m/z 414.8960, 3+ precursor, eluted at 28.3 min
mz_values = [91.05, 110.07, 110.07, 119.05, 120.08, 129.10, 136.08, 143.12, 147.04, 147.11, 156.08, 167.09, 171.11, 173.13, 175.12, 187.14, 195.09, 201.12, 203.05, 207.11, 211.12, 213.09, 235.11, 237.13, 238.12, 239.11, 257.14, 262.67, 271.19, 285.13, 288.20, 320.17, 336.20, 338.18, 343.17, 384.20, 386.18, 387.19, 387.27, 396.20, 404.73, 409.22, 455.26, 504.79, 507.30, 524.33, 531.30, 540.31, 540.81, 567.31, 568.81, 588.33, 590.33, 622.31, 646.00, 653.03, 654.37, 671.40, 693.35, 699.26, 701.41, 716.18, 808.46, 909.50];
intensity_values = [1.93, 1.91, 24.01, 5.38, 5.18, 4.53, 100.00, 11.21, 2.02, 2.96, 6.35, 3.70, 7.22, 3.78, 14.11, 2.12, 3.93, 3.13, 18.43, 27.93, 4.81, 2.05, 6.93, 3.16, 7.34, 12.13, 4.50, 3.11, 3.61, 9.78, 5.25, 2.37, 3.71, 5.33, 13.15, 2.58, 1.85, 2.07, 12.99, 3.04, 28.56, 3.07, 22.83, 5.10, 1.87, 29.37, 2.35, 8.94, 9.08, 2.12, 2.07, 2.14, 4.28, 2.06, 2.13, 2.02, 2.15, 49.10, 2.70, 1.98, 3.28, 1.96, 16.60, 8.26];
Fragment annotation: y1 175.12; y2 288.20; y3 387.27; y4 524.33; y4^2 262.67; y5 671.40; y5^2 336.20; y6 808.46; y6^2 404.73; y7 909.50; y7^2 455.26; y8^2 504.79; y9^2 540.31; b2 235.11; y4-17 507.30; y5-17 654.37; y9-18^2 531.30; a2 207.11; precursor-17^3 409.22; internal AV-28 143.12; internal AV 171.11; internal VT-28 173.13; internal VT 201.12; internal TH-28 211.12; internal HV 237.13; internal TH 239.11; internal HF-28 257.14; internal HF 285.13; internal VTH-18 320.17; internal VTH 338.18; internal FHV 384.20; internal THF 386.18; immonium H 110.07; immonium F 120.08; immonium Y 136.08; y9^2 iso1 540.81
Hits:
- YAVTHFHVLR, 0.99
Modified residues: none
Share of listed intensity explained: 81%
Backbone bonds with an ion: 9 of 9

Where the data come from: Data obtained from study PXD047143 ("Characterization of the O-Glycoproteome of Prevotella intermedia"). The sample derives from Prevotella intermedia ATCC 25611 = DSM 20706. Experimental condition: strain: ATCC 25611. Protein digestion was performed with trypsin. The spectra were recorded on Orbitrap Fusion Lumos.